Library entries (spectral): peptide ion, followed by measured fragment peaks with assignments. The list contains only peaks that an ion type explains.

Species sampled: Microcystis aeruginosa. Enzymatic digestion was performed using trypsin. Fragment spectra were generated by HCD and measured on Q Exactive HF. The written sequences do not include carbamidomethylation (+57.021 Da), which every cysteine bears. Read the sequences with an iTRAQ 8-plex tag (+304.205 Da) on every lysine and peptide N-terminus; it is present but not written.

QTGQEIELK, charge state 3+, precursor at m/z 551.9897
BEGIN PEAKS
	101.071: 17 [immonium Q]
	102.055: 32 [immonium E]
	282.703: 4 [y(2)++]
	287.136: 9 [int TGQ]
	305.210: 26 [tag ion]
	315.131: 3 [int GQE]
	405.274: 7 [a(1)]
	416.173: 4 [int TGQE]
	433.268: 72 [b(1)]
	451.315: 100 [y(1)]
	516.305: 6 [b(2)-H2O]
	534.315: 16 [b(2)]
	564.400: 38 [y(2)]
	573.328: 5 [b(3)-H2O]
	591.337: 19 [b(3)]
	675.433: 10 [y(3)-H2O]
	691.402: 7 [a(4)]
	693.442: 21 [y(3)]
	719.396: 36 [b(4)]
	806.525: 4 [y(4)]
	820.443: 10 [a(5)]
	831.404: 5 [b(5)-NH3]
	848.438: 57 [b(5)]
	961.514: 8 [b(6)]
	1090.564: 6 [b(7)]
END PEAKS
Conf.: very strong

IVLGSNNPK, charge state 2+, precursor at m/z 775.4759
BEGIN PEAKS
	305.209: 29 [tag ion]
	373.146: 1 [int GSNN]
	390.297: 17 [a(1)]
	418.292: 100 [b(1)]
	451.313: 11 [y(1)]
	489.366: 8 [a(2)]
	517.361: 50 [b(2)]
	530.358: 2 [y(2)-H2O]
	548.366: 56 [y(2)]
	602.450: 2 [a(3)]
	630.445: 15 [b(3)]
	645.393: 1 [y(3)-NH3]
	662.409: 4 [y(3)]
	687.465: 4 [b(4)]
	756.489: 1 [b(5)-H2O]
	863.484: 4 [y(5)]
	888.534: 5 [b(6)]
	920.507: 12 [y(6)]
	984.554: 1 [b(7)-H2O]
	985.544: 1 [b(7)-NH3]
	1002.585: 12 [b(7)]
	1016.563: 1 [y(7)-NH3]
	1033.591: 9 [y(7)]
	1115.631: 1 [y(8)-NH3]
	1132.653: 12 [y(8)]
END PEAKS
Conf.: very strong

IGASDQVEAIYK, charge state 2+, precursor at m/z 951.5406
BEGIN PEAKS
	101.071: 4 [immonium Q]
	136.076: 18 [immonium Y]
	300.155: 4 [int VEA]
	305.209: 52 [tag ion]
	313.113: 5 [int SDQ-H2O]
	331.125: 6 [int SDQ]
	390.298: 25 [a(1)]
	418.293: 100 [b(1)]
	451.315: 75 [y(1)]
	475.315: 33 [b(2)]
	518.356: 10 [a(3)]
	546.352: 27 [b(3)]
	614.378: 51 [y(2)]
	633.385: 11 [b(4)]
	727.460: 14 [y(3)]
	748.411: 37 [b(5)]
	798.499: 13 [y(4)]
	848.469: 5 [a(6)]
	876.468: 36 [b(6)]
	909.527: 4 [y(5)-H2O]
	927.534: 11 [y(5)]
	947.539: 4 [a(7)]
	975.539: 16 [b(7)]
	1026.603: 4 [y(6)]
	1104.581: 21 [b(8)]
	1137.638: 4 [y(7)-NH3]
	1154.676: 6 [y(7)]
	1175.618: 30 [b(9)]
	1260.696: 3 [a(10)]
	1270.685: 4 [b(10)-H2O]
	1288.702: 16 [b(10)]
	1451.756: 7 [b(11)]
	1484.786: 8 [y(11)]
END PEAKS
Conf.: very strong

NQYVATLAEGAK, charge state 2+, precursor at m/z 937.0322
BEGIN PEAKS
	136.075: 10 [immonium Y]
	258.107: 4 [int AEG]
	286.177: 4 [int ATL]
	305.210: 36 [tag ion]
	391.257: 9 [a(1)]
	419.252: 100 [b(1)]
	451.315: 95 [y(1)]
	519.316: 19 [a(2)]
	522.352: 12 [y(2)]
	530.290: 4 [b(2)-NH3]
	547.312: 74 [b(2)]
	579.374: 49 [y(3)]
	682.379: 33 [a(3)]
	693.347: 4 [b(3)-NH3]
	708.417: 19 [y(4)]
	710.375: 98 [b(3)]
	779.454: 24 [y(5)]
	781.447: 17 [a(4)]
	792.413: 5 [b(4)-NH3]
	809.442: 67 [b(4)]
	852.477: 4 [a(5)]
	863.446: 4 [b(5)-NH3]
	880.480: 44 [b(5)]
	892.530: 11 [y(6)]
	928.016: 5 [prec-H2O++]
	928.519: 10 [prec-NH3++]
	963.515: 38 [b(6)-H2O]
	981.530: 29 [b(6)]
	993.579: 13 [y(7)]
	1064.617: 22 [y(8)]
	1076.601: 20 [b(7)-H2O]
	1077.588: 13 [b(7)-NH3]
	1094.614: 17 [b(7)]
	1148.622: 3 [b(8)-NH3]
	1163.685: 5 [y(9)]
	1165.642: 16 [b(8)]
	1294.680: 15 [b(9)]
	1326.737: 9 [y(10)]
	1351.703: 4 [b(10)]
	1422.741: 8 [b(11)]
END PEAKS
Conf.: very strong

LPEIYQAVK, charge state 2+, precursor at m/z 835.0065
BEGIN PEAKS
	101.071: 3 [immonium Q]
	136.076: 7 [immonium Y]
	305.209: 31 [tag ion]
	322.175: 3 [int PEI-H2O]
	340.186: 13 [int PEI]
	363.166: 5 [int YQA]
	390.298: 23 [a(1)]
	418.293: 100 [b(1)]
	451.315: 41 [y(1)]
	462.233: 2 [int YQAV]
	476.251: 2 [int IYQA]
	503.249: 4 [int PEIY]
	550.383: 15 [y(2)]
	621.421: 12 [y(3)]
	631.307: 4 [int PEIYQ]
	644.389: 8 [b(3)]
	702.344: 7 [int PEIYQA]
	731.472: 1 [y(4)-H2O]
	732.457: 3 [y(4)-NH3]
	749.482: 2 [y(4)]
	757.473: 6 [b(4)]
	912.542: 7 [y(5)]
	920.540: 3 [b(5)]
	1025.628: 3 [y(6)]
	1048.597: 2 [b(6)]
	1119.639: 3 [b(7)]
	1218.697: 2 [b(8)]
	1251.724: 16 [y(8)]
END PEAKS
Conf.: very strong

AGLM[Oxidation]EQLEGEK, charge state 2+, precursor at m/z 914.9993
BEGIN PEAKS
	102.055: 4 [immonium E]
	305.208: 54 [tag ion]
	348.252: 13 [a(1)]
	376.247: 100 [b(1)]
	433.268: 55 [b(2)]
	451.315: 76 [y(1)]
	518.358: 21 [a(3)]
	546.352: 39 [b(3)]
	580.356: 6 [y(2)]
	629.390: 13 [b(4)-CH4SO]
	637.380: 41 [y(3)]
	693.380: 4 [b(4)]
	748.420: 11 [y(4)-H2O]
	758.429: 13 [b(5)-CH4SO]
	766.420: 15 [y(4)]
	879.500: 15 [y(5)]
	882.997: 37 [prec-CH4SO++]
	905.983: 4 [prec-H2O++]
	950.482: 6 [b(6)]
	990.522: 5 [y(6)-NH3]
	999.567: 10 [b(7)-CH4SO]
	1007.564: 5 [y(6)]
	1128.613: 11 [b(8)-CH4SO]
	1192.618: 5 [b(8)]
	1219.638: 6 [y(8)-CH4SO]
	1314.672: 4 [b(10)-CH4SO]
END PEAKS
Conf.: very strong